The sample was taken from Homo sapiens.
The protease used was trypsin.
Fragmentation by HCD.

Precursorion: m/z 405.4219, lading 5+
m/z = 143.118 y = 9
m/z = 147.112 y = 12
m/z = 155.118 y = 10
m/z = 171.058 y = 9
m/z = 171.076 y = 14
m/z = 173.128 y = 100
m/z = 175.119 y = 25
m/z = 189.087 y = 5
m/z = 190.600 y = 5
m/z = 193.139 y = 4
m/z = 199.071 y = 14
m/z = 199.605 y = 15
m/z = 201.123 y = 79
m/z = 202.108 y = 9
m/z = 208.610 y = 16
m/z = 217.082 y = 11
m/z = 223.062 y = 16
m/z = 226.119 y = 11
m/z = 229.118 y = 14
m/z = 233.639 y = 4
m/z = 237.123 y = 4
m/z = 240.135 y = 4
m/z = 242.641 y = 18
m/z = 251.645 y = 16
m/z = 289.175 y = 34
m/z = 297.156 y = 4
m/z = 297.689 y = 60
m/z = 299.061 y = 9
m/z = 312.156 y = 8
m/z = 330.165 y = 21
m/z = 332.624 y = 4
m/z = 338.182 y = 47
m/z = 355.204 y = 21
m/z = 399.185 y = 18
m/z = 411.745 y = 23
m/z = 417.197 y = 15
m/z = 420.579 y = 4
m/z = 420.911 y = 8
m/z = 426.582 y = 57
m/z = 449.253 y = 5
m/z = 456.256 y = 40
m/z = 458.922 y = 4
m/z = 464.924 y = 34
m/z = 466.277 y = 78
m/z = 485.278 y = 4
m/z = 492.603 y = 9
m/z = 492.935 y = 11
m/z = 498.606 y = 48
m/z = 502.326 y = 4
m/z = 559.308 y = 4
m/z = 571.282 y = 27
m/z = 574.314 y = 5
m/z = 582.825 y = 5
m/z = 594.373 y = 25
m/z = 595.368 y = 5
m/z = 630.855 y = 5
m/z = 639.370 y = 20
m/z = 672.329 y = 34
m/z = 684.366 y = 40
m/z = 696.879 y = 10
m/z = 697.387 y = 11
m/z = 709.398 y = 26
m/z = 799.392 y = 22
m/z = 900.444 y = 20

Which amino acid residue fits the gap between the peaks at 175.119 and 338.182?
The difference is 163.063, which corresponds to tyrosine (Y), residue mass 163.063.

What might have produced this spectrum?
TVESITDIRADIDKKYR
How sure: 0.99
Other contenders: none

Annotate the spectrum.
173.128 [a2], 175.119 [y1], 189.087 [int(ES-CO)], 199.071 [int(ES-H2O)], 201.123 [b2], 217.082 [int(ES)], 229.118 [int(VE)], 233.639 [y3²⁺], 289.175 [y4-NH3²⁺], 297.689 [y4²⁺], 312.156 [b3-H2O], 330.165 [b3], 338.182 [y2], 355.204 [y5²⁺], 399.185 [b4-H2O], 411.745 [y6²⁺], 417.197 [b4], 426.582 [y10³⁺], 449.253 [y3-NH3], 456.256 [int(DIRA)], 464.924 [y11³⁺], 466.277 [y3], 498.606 [y12³⁺], 574.314 [y9-NH3²⁺], 582.825 [y9²⁺], 594.373 [y4], 630.855 [y10-NH3²⁺], 639.370 [y10²⁺], 696.879 [y11²⁺], 697.387 [y11²⁺ 13C], 709.398 [y5]

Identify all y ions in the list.
y1, y2, y3, y4, y5, y6, y9, y10, y11 and y12.

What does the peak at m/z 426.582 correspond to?
m/z 426.582 is due to y10³⁺, that is, the last 10 residues (IRADIDKKYR), charge 3+.